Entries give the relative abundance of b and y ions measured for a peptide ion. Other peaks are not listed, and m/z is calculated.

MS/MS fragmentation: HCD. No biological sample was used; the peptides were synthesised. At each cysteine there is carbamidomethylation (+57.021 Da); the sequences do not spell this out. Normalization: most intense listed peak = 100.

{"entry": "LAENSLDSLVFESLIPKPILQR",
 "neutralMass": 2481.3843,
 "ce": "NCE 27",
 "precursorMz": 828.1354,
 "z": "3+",
 "ions": [[185.128, 54, "b2"], [314.171, 23, "b3"], [426.277, 11, "y7²⁺"], [428.214, 9, "b4"], [515.246, 13, "b5"], [582.877, 9, "y10²⁺"], [626.398, 15, "y5"], [720.932, 33, "y12²⁺"], [770.466, 31, "y13²⁺"], [827.009, 21, "y14²⁺"], [851.546, 73, "y7"], [870.525, 53, "y15²⁺"], [928.038, 100, "y16²⁺"], [984.580, 57, "y17²⁺"], [1028.096, 37, "y18²⁺"], [1085.118, 58, "y19²⁺"], [1149.639, 37, "y20²⁺"], [1185.157, 17, "y21²⁺"]]}

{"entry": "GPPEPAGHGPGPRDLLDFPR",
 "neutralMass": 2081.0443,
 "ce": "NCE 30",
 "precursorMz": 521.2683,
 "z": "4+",
 "ions": [[155.081, 23, "b2"], [175.119, 2, "y1"], [252.134, 2, "b3"], [272.172, 1, "y2"], [372.177, 1, "b8²⁺"], [381.177, 2, "b4"], [419.240, 17, "y3"], [428.235, 1, "y11³⁺"], [438.235, 1, "y7²⁺"], [492.928, 2, "y13³⁺"], [511.936, 3, "y14³⁺"], [534.267, 1, "y4"], [535.615, 4, "y15³⁺"], [549.267, 1, "b6"], [567.966, 100, "y16³⁺"], [593.322, 1, "y10²⁺"], [610.980, 3, "y17³⁺"], [641.849, 6, "y11²⁺"], [643.331, 47, "y18³⁺"], [647.351, 1, "y5"], [670.359, 13, "y12²⁺"], [738.889, 4, "y13²⁺"], [760.435, 1, "y6"], [767.400, 9, "y14²⁺"], [802.918, 6, "y15²⁺"], [851.445, 71, "y16²⁺"], [915.966, 4, "y17²⁺"]]}

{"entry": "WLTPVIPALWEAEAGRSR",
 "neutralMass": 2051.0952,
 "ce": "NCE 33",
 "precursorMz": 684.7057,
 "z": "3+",
 "ions": [[175.119, 2, "y1"], [262.151, 1, "y2"], [300.171, 20, "b2"], [338.180, 2, "y6²⁺"], [373.699, 1, "y7²⁺"], [401.218, 12, "b3"], [531.260, 1, "y9²⁺"], [546.311, 4, "y5"], [587.802, 1, "y10²⁺"], [623.320, 1, "y11²⁺"], [671.847, 71, "y12²⁺"], [675.353, 1, "y6"], [728.389, 25, "y13²⁺"], [746.390, 4, "y7"], [777.923, 13, "y14²⁺"], [826.449, 100, "y15²⁺"], [875.433, 2, "y8"], [876.973, 52, "y16²⁺"], [933.515, 9, "y17²⁺"], [1061.512, 2, "y9"], [1245.633, 1, "y11"], [1342.686, 9, "y12"]]}

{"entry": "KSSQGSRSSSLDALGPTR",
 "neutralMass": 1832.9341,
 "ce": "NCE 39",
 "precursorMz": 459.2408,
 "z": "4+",
 "ions": [[175.119, 28, "y1"], [187.113, 14, "y3²⁺"], [215.624, 5, "y4²⁺"], [216.134, 5, "b2"], [272.166, 2, "y5²⁺"], [276.167, 16, "y2"], [373.219, 29, "y3"], [430.241, 100, "y4"], [453.225, 3, "b9²⁺"], [496.741, 18, "b10²⁺"], [543.325, 19, "y5"], [553.283, 7, "b11²⁺"], [610.797, 55, "b12²⁺"], [614.362, 5, "y6"], [646.315, 8, "b13²⁺"], [729.389, 3, "y7"], [731.368, 1, "b15²⁺"], [731.379, 1, "b7"], [992.476, 1, "b10"], [1220.587, 2, "b12"]]}

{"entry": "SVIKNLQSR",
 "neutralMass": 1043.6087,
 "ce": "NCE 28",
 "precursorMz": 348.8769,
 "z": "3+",
 "ions": [[175.119, 39, "y1"], [187.108, 17, "b2"], [262.151, 14, "y2"], [328.211, 12, "b6²⁺"], [373.219, 46, "y6²⁺"], [390.210, 14, "y3"], [429.761, 29, "y7²⁺"], [503.294, 19, "y4"], [542.330, 4, "b5"], [617.337, 100, "y5"], [745.432, 20, "y6"]]}

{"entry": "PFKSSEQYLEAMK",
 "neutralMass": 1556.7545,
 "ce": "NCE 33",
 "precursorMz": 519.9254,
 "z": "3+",
 "ions": [[147.113, 69, "y1"], [245.128, 18, "b2"], [274.147, 2, "b5²⁺"], [278.153, 46, "y2"], [296.162, 7, "y5²⁺"], [338.669, 9, "b6²⁺"], [349.190, 59, "y3"], [373.223, 14, "b3"], [377.694, 8, "y6²⁺"], [402.698, 16, "b7²⁺"], [478.233, 79, "y4"], [540.772, 5, "b9²⁺"], [547.287, 5, "b5"], [591.317, 100, "y5"], [605.293, 9, "b10²⁺"], [657.324, 26, "y11²⁺"], [676.330, 13, "b6"], [730.858, 25, "y12²⁺"], [754.380, 82, "y6"], [804.389, 22, "b7"], [882.439, 18, "y7"], [967.452, 10, "b8"], [1011.482, 3, "y8"], [1080.536, 3, "b9"], [1098.514, 4, "y9"], [1185.546, 23, "y10"], [1280.616, 2, "b11"]]}

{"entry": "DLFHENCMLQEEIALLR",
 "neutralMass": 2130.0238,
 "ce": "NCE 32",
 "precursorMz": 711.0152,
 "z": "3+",
 "ions": [[175.119, 26, "y1"], [229.118, 5, "b2"], [288.203, 17, "y2"], [378.669, 4, "b6²⁺"], [401.287, 27, "y3"], [458.685, 31, "b7²⁺"], [472.324, 65, "y4"], [513.246, 10, "b4"], [524.205, 5, "b8²⁺"], [580.747, 4, "b9²⁺"], [585.408, 57, "y5"], [642.288, 11, "b5"], [709.297, 5, "b11²⁺"], [714.451, 60, "y6"], [756.331, 16, "b6"], [843.493, 100, "y7"], [916.362, 66, "b7"], [971.552, 74, "y8"], [1047.402, 61, "b8"], [1084.636, 24, "y9"], [1160.486, 31, "b9"], [1288.545, 4, "b10"], [1546.630, 4, "b12"]]}

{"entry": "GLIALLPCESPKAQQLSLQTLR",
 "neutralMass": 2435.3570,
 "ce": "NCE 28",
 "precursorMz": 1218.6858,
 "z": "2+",
 "ions": [[175.119, 6, "y1"], [284.197, 5, "b3"], [355.234, 30, "b4"], [468.318, 54, "b5"], [581.402, 14, "b6"], [717.425, 5, "y6"], [928.488, 87, "y16²⁺"], [985.030, 28, "y17²⁺"], [1041.572, 15, "y18²⁺"], [1077.091, 15, "y19²⁺"], [1133.633, 6, "y20²⁺"], [1382.811, 13, "y12"], [1469.844, 16, "y13"], [1855.969, 100, "y16"], [1969.053, 11, "y17"]]}

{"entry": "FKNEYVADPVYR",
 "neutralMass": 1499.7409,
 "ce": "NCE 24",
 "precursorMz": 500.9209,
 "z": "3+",
 "ions": [[175.119, 1, "y1"], [267.655, 65, "y4²⁺"], [276.171, 3, "b2"], [325.169, 8, "y5²⁺"], [338.182, 9, "y2"], [341.663, 7, "b5²⁺"], [360.687, 1, "y6²⁺"], [390.214, 1, "b3"], [391.198, 6, "b6²⁺"], [410.222, 1, "y7²⁺"], [426.716, 3, "b7²⁺"], [437.251, 10, "y3"], [484.230, 9, "b8²⁺"], [519.256, 4, "b4"], [534.303, 100, "y4"], [649.330, 32, "y5"], [677.344, 1, "y11²⁺"], [682.320, 29, "b5"], [720.367, 46, "y6"], [781.388, 19, "b6"], [819.436, 4, "y7"], [852.425, 6, "b7"], [967.452, 13, "b8"]]}

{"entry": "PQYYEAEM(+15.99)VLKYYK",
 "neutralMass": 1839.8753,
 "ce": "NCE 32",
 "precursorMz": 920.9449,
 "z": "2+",
 "ions": [[147.113, 9, "y1"], [226.119, 100, "b2"], [310.176, 20, "y2"], [389.182, 45, "b3"], [473.239, 25, "y3"], [552.245, 11, "b4"], [580.805, 1, "y9²⁺"], [601.334, 19, "y4"], [645.326, 2, "y10²⁺"], [681.288, 12, "b5"], [714.419, 9, "y5"], [752.325, 6, "b6"], [766.361, 6, "b12²⁺"], [808.389, 9, "y12²⁺"], [813.487, 6, "y6"], [872.419, 8, "y13²⁺"], [881.368, 9, "b7"], [960.522, 5, "y7"], [1028.403, 8, "b8"], [1089.565, 8, "y8"], [1127.471, 9, "b9"], [1160.602, 13, "y9"], [1240.555, 8, "b10"], [1289.645, 14, "y10"], [1452.708, 11, "y11"], [1615.771, 9, "y12"]]}

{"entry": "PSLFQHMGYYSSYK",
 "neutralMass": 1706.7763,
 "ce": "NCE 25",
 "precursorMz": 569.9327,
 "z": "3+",
 "ions": [[147.113, 5, "y1"], [185.092, 14, "b2"], [298.176, 4, "b3"], [310.176, 3, "y2"], [355.685, 31, "b6²⁺"], [421.205, 19, "b7²⁺"], [449.716, 4, "b8²⁺"], [484.240, 3, "y4"], [568.247, 13, "y9²⁺"], [573.303, 8, "b5"], [647.304, 10, "y5"], [705.811, 33, "y11²⁺"], [710.362, 14, "b6"], [762.353, 53, "y12²⁺"], [805.869, 100, "y13²⁺"], [867.388, 37, "y7"], [998.429, 20, "y8"], [1135.488, 7, "y9"]]}

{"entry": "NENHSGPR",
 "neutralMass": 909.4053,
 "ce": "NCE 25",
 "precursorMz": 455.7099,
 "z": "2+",
 "ions": [[244.093, 58, "b2"], [272.172, 14, "y2"], [277.146, 21, "y5²⁺"], [329.193, 34, "y3"], [334.167, 84, "y6²⁺"], [398.688, 42, "y7²⁺"], [416.225, 98, "y4"], [553.284, 54, "y5"], [667.327, 100, "y6"]]}